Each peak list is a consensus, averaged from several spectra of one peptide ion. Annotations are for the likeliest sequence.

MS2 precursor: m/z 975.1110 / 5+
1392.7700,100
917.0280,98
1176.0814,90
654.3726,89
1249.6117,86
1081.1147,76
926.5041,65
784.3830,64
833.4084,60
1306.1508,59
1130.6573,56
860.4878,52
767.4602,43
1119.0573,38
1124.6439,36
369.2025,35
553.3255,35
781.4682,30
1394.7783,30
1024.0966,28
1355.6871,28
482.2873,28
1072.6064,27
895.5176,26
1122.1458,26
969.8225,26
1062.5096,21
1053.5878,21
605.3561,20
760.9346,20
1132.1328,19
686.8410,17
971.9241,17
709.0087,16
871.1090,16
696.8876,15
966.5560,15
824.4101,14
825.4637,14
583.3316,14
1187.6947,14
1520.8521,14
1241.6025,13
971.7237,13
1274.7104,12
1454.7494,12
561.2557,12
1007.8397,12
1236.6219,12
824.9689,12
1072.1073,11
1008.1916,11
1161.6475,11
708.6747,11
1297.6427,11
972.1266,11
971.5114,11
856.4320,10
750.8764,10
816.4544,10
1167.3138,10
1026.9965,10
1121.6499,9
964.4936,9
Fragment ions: 1392.7700 y_13; 917.0280 y_17^2; 1176.0814 b_23^2; 654.3726 y_6; 1249.6117 b_24^2; 784.3830 b_23^3; 833.4084 b_24^3; 1306.1508 b_25^2; 860.4878 y_16^2; 767.4602 y_7; 1119.0573 b_22^2; 369.2025 y_3; 553.3255 y_5; 1024.0966 y_19^2; 1355.6871 b_26^2; 482.2873 y_4; 1072.6064 y_20-H2O^2; 895.5176 y_8; 1122.1458 y_21-H2O^2; 1062.5096 b_21^2; 1053.5878 y_10; 760.9346 y_14^2; 686.8410 b_12^2; 971.9241 prec-NH3^5 isotope; 709.0087 b_21^3 isotope; 871.1090 b_25^3; 696.8876 y_13^2; 966.5560 y_9; 825.4637 y_15^2 isotope; 1187.6947 y_22^2; 1520.8521 y_14; 971.7237 prec-NH3^5; 561.2557 b_4; 824.9689 y_15^2; 708.6747 b_21^3; 1297.6427 b_25-NH3^2; 972.1266 prec-NH3^5 2nd isotope; 971.5114 prec-H2O^5; 750.8764 b_14^2; 816.4544 y_15-NH3^2; 1167.3138 y_34^3; 1026.9965 b_20^2
First choice: WKMDGNKQEAALGAGAAHSEALNFIVN[+0.9840]TILAQKPELSAQLTAIGHR, 80%; else WKMDGNKQEAALGAGAAHSEALN[+0.9840]FIVNTILAQKPELSAQLTAIGHR, 15%
From protein: Acetate kinase (ackA, P0A6A3)
Taxon: Escherichia coli

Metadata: The origin of the sample is Escherichia coli. Note that fragmentation was by HCD.